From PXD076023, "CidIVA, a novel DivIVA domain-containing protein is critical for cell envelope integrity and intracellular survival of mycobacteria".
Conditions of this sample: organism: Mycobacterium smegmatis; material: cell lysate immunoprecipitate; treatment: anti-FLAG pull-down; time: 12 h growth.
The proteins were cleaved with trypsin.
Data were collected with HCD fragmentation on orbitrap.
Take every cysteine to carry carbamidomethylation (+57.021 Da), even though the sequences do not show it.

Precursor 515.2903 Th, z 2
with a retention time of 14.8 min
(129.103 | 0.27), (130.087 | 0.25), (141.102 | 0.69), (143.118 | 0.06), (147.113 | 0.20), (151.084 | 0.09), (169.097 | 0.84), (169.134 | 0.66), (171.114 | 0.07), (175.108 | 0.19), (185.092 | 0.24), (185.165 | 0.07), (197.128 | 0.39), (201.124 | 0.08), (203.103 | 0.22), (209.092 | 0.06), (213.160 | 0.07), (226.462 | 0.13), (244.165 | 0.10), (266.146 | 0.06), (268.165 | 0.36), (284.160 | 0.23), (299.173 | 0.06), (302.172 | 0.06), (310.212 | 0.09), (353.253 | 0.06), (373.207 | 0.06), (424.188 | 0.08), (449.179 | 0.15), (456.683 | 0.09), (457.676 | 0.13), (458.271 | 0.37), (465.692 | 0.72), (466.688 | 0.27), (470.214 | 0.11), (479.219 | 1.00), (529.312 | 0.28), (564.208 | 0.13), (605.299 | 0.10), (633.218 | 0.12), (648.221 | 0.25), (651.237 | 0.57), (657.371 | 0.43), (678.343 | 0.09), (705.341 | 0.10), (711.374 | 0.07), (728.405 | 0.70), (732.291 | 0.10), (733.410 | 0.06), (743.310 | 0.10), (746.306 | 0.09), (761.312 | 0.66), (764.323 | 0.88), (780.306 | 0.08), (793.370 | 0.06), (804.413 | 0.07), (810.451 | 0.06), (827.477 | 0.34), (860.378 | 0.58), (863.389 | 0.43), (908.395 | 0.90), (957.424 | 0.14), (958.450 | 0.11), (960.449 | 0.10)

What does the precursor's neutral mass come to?
1028.566 Da, which is the difference m/z − 1.00728 multiplied by 2.

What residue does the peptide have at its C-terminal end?
Arginine, symbol R.

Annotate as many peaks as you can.
458.271 y4, 529.312 y5 +A, 657.371 y6 +Q, 728.405 y7 +A, 827.477 y8 +V, 203.103 b2 +TT, 302.172 b3 +V, 373.207 b4 +A, 711.374 y7-NH3, 810.451 y8-NH3, 185.092 b2-H2O, 284.160 b3-H2O, 175.108 a2, 299.173 internal VAQ

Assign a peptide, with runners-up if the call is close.
TTVAQAPSVR - 99%

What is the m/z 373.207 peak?
m/z 373.207: b4, the first 4 residues (TTVA), charge 1+.

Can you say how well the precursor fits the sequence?
A theoretical m/z of 515.2880 puts the error at +4.5 ppm.

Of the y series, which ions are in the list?
y4, y5, y6, y7 and y8.